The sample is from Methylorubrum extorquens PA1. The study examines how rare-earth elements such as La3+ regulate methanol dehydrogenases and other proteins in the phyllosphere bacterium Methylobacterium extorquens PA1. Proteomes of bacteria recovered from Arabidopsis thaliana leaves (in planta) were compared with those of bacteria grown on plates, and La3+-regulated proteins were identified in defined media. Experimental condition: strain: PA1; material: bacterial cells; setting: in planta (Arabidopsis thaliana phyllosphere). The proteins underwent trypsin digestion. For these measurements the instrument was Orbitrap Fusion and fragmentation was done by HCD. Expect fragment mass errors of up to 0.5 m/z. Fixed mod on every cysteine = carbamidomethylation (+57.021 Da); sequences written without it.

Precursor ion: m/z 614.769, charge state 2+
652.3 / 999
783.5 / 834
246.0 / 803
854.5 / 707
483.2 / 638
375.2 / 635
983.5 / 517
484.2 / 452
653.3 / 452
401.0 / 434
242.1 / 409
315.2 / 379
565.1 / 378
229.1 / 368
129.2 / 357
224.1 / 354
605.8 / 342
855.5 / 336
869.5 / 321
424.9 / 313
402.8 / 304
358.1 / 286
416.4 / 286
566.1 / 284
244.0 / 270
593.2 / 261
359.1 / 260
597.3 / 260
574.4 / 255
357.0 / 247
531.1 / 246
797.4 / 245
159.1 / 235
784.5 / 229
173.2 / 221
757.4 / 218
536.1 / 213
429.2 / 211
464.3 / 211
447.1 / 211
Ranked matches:
- MNEAMSTTSTR (prob. 0.99)
PTMs: none | Calculated monoisotopic mass: 1227.5224 Da | Backbone bonds with an ion: 6 of 10 | Observed mass: 1227.523 Da | Order not fixed by the main ion series: M1-N2, T8-R11
Explained peaks: 229.1 = b2-NH3; 246.0 = b2; 357.0 = b3-H2O; 358.1 = b3-NH3; 375.2 = b3; 429.2 = b4-NH3; 447.1 = y4-NH3; 464.3 = y4; 565.1 = y5; 605.8 = precursor-H2O(2+); 652.3 = y6; 653.3 = y6 isotope; 783.5 = y7; 784.5 = y7 isotope; 854.5 = y8; 855.5 = y8 isotope; 983.5 = y9